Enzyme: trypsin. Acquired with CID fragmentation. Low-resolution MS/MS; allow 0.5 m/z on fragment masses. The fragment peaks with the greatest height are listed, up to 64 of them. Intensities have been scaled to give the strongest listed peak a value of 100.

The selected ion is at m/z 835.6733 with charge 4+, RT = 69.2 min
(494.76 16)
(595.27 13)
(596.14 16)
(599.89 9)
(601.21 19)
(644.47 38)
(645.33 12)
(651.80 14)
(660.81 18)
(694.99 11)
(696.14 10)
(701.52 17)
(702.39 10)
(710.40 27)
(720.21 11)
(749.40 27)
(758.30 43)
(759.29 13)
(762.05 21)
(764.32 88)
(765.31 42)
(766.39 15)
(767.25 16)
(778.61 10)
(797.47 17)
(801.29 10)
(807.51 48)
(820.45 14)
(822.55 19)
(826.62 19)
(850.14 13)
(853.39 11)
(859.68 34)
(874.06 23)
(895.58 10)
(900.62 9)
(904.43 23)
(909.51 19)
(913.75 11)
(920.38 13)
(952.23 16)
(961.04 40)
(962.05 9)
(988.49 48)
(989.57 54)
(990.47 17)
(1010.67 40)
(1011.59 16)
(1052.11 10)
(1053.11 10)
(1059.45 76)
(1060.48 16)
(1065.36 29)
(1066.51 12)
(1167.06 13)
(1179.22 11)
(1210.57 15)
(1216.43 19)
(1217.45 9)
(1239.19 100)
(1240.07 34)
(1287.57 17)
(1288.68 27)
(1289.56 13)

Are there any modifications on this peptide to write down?
Modifications to report: none.

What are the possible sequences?
IRAESYPDSSTLVIDVAERDDSGVYNINLK, firm

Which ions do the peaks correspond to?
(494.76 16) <?>
(595.27 13) <?>
(596.14 16) <?>
(599.89 9) <?>
(601.21 19) <y5>
(644.47 38) <?>
(645.33 12) <?>
(651.80 14) <?>
(660.81 18) <b12^2>
(694.99 11) <?>
(696.14 10) <?>
(701.52 17) <?>
(702.39 10) <?>
(710.40 27) <b13^2>
(720.21 11) <b6>
(749.40 27) <?>
(758.30 43) <?>
(759.29 13) <?>
(762.05 21) <y13^2>
(764.32 88) <y6>
(765.31 42) <y6 isotope>
(766.39 15) <?>
(767.25 16) <?>
(778.61 10) <?>
(797.47 17) <?>
(801.29 10) <?>
(807.51 48) <b22^3>
(820.45 14) <?>
(822.55 19) <?>
(826.62 19) <?>
(850.14 13) <?>
(853.39 11) <?>
(859.68 34) <b24^3>
(874.06 23) <b16^2>
(895.58 10) <?>
(900.62 9) <b17-H2O^2>
(904.43 23) <y16^2 or a8>
(909.51 19) <b17^2>
(913.75 11) <?>
(920.38 13) <y8>
(952.23 16) <?>
(961.04 40) <y17^2>
(962.05 9) <?>
(988.49 48) <?>
(989.57 54) <b27^3 or y9-H2O>
(990.47 17) <?>
(1010.67 40) <y18^2>
(1011.59 16) <?>
(1052.11 10) <b19^2>
(1053.11 10) <?>
(1059.45 76) <?>
(1060.48 16) <?>
(1065.36 29) <?>
(1066.51 12) <?>
(1167.06 13) <b21^2>
(1179.22 11) <?>
(1210.57 15) <b22^2>
(1216.43 19) <?>
(1217.45 9) <?>
(1239.19 100) <b23^2>
(1240.07 34) <?>
(1287.57 17) <?>
(1288.68 27) <b24^2>
(1289.56 13) <?>

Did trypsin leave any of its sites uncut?
Missed sites: 2, after R2 and R19.

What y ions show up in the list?
y5, y6, y8, y13, y17 and y18.